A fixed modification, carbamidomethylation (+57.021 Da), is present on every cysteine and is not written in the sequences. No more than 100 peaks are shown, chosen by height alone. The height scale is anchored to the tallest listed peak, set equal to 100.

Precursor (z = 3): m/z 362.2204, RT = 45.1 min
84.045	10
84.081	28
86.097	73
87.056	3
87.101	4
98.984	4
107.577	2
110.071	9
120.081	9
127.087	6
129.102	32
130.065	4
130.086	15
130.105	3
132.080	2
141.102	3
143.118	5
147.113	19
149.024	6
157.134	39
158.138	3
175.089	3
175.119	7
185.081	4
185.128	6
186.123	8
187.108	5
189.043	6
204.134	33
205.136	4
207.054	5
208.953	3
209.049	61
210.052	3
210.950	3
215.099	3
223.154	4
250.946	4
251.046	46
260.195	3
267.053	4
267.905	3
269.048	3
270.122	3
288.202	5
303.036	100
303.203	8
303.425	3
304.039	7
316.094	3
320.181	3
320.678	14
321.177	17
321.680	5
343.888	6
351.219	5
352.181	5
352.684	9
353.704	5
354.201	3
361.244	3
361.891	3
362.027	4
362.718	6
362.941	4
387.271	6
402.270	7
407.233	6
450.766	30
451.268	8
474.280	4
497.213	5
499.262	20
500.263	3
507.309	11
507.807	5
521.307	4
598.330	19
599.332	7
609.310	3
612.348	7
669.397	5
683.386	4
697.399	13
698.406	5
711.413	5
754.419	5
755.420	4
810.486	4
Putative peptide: ALNRLDVVGK
Conf.: almost certain, 99%
Modified residues: none; Formula: C47H85N15O14; Precursor error: -0.6 ppm; Cleavages seen: 6 of 9; Protein: ATP synthase epsilon chain (atpC, A0ABM5M298); Protein positions: 123-132; Species: Bacillus atrophaeus; Order taken from the database: N3-D6
Peak assignments: 147.113 y1, 204.134 y2, 303.203 y3, 402.270 y4, 450.766 y8++, 507.309 y9++, 185.128 b2, 683.386 b6, 129.102 y1-H2O, 130.086 y1-NH3, 186.123 y2-H2O, 187.108 y2-NH3, 157.134 a2, 499.262 int. NRLD, 84.081 K-NH3 immonium, 86.097 L/I immonium, 87.056 N immonium, 87.101 L/I immonium M+1, 130.105 y1-H2O M+1, 158.138 a2 M+1, 205.136 y2 M+1, 451.268 y8++ M+1, 500.263 int. NRLD M+1, 507.807 y9++ M+1

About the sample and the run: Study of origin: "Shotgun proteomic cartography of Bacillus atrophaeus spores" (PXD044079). The biological source of the sample is Bacillus atrophaeus ATCC 9372. The enzyme used for digestion was trypsin. Acquisition instrument: Q Exactive HF.